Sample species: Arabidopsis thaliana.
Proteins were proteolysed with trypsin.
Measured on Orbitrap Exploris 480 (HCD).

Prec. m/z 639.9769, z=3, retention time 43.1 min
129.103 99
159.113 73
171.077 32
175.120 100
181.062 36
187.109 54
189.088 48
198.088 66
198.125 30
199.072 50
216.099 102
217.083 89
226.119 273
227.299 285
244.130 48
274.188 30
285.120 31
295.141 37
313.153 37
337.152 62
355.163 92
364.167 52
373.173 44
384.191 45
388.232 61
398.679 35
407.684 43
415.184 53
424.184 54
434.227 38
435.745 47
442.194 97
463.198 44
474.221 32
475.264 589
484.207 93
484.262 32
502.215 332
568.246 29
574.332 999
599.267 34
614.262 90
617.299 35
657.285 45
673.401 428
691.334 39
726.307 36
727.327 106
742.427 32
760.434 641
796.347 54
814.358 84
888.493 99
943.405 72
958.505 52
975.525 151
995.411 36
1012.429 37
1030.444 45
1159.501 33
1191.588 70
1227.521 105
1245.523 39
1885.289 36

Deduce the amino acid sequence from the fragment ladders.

Charge 3+ and m/z 639.9769 put the neutral mass of the precursor at 1916.909 Da.

Start at 19.018 (water plus a proton) and follow the y series from the C-terminus:
y1 175.120: +156.102 = R
y2 274.188: +99.068 = V
y3 388.232: +114.044 = N
y4 475.264: +87.032 = S
y5 574.332: +99.068 = V
y6 673.401: +99.069 = V
y7 760.434: +87.033 = S
y8 888.493: +128.059 = Q
y9 975.525: +87.032 = S
From the last y ion up to MH+: 942.39 = a gap, not read here

b ladder, read from the N-terminal end, beginning with a proton (1.007):
b2 244.130: +243.123 = possibly D + K, or R + S
b3 373.173: +129.043 = E
b4 502.215: +129.042 = E
b5 599.267: +97.052 = P
b6 727.327: +128.060 = Q
b7 814.358: +87.031 = S
b8 943.405: +129.047 = E
b9 1030.444: +87.039 = S
b11 1245.523: +215.079 = possibly N + T, or Q + S

So far the sequence reads (243.123 Da)EEPQSESQSVVSNVR, with masses in place of the unread parts.

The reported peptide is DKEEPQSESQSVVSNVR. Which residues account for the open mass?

DK accounts for the 243.123 gap (calc. 243.122).
Its calculated mass is 1916.908 Da, and the precursor gives 1916.909.

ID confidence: almost certain
Identified fragments:
ion	m/z
int(SV-28)	159.113
y1	175.120
int(SV)	187.109
int(SE-28)	189.088
int(QS-18)	198.088
int(SE-18)	199.072
int(QS)	216.099
int(SE)	217.083
b2-18	226.119
b2	244.130
y2	274.188
int(PQS-18)	295.141
int(PQS)	313.153
b3-18	355.163
b6^2	364.167
b3	373.173
y3	388.232
b7-18^2	398.679
b7^2	407.684
y8-18^2	435.745
int(EPQS)	442.194
b8-18^2	463.198
a4	474.221
y4	475.264
b4-18	484.207
b4	502.215
y5	574.332
b5	599.267
b11-18^2	614.262
int(PQSESQ)	657.285
y6	673.401
b6	727.327
y7-18	742.427
y7	760.434
b7-18	796.347
b7	814.358
y8	888.493
b8	943.405
y9-17	958.505
y9	975.525
b9-18	1012.429
b9	1030.444
b11-18	1227.521
b11	1245.523